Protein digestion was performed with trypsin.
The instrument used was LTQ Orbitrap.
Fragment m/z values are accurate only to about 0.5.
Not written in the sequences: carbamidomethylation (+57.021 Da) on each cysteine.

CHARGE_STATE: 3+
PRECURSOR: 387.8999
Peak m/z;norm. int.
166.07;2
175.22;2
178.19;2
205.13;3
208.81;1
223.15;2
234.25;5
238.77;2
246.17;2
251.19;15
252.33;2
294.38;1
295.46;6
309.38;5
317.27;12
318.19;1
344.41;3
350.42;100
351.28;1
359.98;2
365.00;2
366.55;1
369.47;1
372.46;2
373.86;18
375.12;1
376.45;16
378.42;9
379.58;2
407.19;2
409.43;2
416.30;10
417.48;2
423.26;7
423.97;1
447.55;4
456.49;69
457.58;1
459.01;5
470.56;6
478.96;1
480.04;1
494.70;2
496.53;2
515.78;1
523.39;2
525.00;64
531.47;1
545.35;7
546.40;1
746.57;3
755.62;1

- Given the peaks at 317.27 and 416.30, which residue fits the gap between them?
  Gap 99.03: valine (V), residue mass 99.07.

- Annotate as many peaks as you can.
  y(1) +R	175.22
y(2) +A	246.17
y(3) +A	317.27
y(4) +V	416.30
y(5) +E	545.35
y(7)²⁺ +PI	378.42
y(8)²⁺ +R	456.49
y(9)²⁺ +H	525.00
y(9)³⁺	350.42
b(2) +LH	251.19
b(5)²⁺ +RPI	309.38
b(6) +E	746.57
b(6)²⁺	373.86
b(7)²⁺ +V	423.26
b(8)²⁺ +A	459.01
a(2)	223.15
y(4) 13C	417.48
y(5) 13C	546.40

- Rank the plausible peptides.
  LHRPIEVAAR
Reliability: firm

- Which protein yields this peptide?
  Trafficking protein particle complex II-specific subunit 130 homolog (TRS130, Q2QNU0), residues 309 to 318 (not unique: other genes encoding it, 1).